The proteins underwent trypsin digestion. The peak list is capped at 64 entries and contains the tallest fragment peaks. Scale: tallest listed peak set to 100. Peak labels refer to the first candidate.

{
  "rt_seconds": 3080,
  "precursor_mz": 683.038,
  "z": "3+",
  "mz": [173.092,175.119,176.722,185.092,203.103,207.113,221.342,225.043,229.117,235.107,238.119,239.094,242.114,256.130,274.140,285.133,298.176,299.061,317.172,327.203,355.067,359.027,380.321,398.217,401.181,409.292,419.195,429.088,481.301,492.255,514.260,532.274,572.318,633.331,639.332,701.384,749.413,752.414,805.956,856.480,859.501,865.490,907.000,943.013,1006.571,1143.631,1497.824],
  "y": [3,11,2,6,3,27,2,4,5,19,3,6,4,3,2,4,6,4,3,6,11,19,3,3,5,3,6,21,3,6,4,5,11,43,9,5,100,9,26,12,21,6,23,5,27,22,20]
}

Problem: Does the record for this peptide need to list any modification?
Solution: No, none.

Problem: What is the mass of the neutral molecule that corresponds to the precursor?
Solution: M = (m/z − 1.00728) × 3 = 2046.092 Da.

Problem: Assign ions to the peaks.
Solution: AT internal at 173.092, y1 at 175.119, PS internal at 185.092, TT internal at 203.103, a2 at 207.113, b2 at 235.107, PSG internal at 242.114, ATT-H2O internal at 256.130, ATT internal at 274.140, HF internal at 285.133, LPS internal at 298.176, y5^2+ at 317.172, IHF internal at 398.217, b4-H2O at 419.195, PSGIH internal at 492.255, b5-H2O at 532.274, y9^2+ at 572.318, y5 at 633.331, y13^2+ at 749.413, y14^2+ at 805.956, y15^2+ at 856.480, y7 at 859.501, y16^2+ at 907.000, y8 at 1006.571, y9 at 1143.631, y13 at 1497.824

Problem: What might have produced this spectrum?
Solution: YATTLPSGIHFLIPFVDR
Estimated probability: 99%

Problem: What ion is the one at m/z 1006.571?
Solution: The signal at m/z 1006.571 corresponds to y8, namely the last 8 residues (FLIPFVDR), charge 1+.

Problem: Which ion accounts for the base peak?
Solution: The peak at m/z 749.413 belongs to y13^2+, i.e. the last 13 residues (PSGIHFLIPFVDR), charge 2+.